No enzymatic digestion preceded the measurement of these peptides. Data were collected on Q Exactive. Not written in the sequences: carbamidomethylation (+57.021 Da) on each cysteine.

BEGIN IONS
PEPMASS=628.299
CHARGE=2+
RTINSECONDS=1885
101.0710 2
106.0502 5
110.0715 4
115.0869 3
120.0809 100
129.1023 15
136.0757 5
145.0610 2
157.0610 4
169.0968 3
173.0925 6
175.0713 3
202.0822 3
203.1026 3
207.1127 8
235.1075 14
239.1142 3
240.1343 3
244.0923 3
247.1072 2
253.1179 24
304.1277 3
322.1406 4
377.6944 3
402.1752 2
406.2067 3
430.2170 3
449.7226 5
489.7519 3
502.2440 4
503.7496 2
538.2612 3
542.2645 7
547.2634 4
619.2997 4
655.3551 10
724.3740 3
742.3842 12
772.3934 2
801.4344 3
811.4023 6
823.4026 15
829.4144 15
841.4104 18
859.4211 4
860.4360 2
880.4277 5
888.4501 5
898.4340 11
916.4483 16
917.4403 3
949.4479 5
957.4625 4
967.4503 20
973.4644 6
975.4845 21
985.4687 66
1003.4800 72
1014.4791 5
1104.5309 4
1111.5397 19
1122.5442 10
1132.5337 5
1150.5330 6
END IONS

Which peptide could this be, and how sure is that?
SGPGSRISSSSFS (high)

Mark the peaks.
106.0502 y1 | 253.1179 y2 | 957.4625 y9 | 1014.4791 y10 | 1111.5397 y11 | 145.0610 b2 | 542.2645 b6 | 655.3551 b7 | 742.3842 b8 | 829.4144 b9 | 916.4483 b10 | 1003.4800 b11 | 502.2440 b11²⁺ | 235.1075 y2-H2O | 322.1406 y3-H2O | 547.2634 y11-H2O²⁺ | 724.3740 b8-H2O | 811.4023 b9-H2O | 406.2067 b9-H2O²⁺ | 898.4340 b10-H2O | 449.7226 b10-H2O²⁺ | 985.4687 b11-H2O | 1132.5337 b12-H2O | 888.4501 a10 | 975.4845 a11 | 619.2997 prec-H2O²⁺ | 157.0610 internal SS-H2O | 175.0713 internal SS | 120.0809 immonium F

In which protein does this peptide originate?
Keratin, type II cytoskeletal 8 (KRT8, P05787, Homo sapiens), residues 27 to 39.

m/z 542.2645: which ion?
The signal at m/z 542.2645 is annotated b6: the first 6 residues (SGPGSR), charge 1+.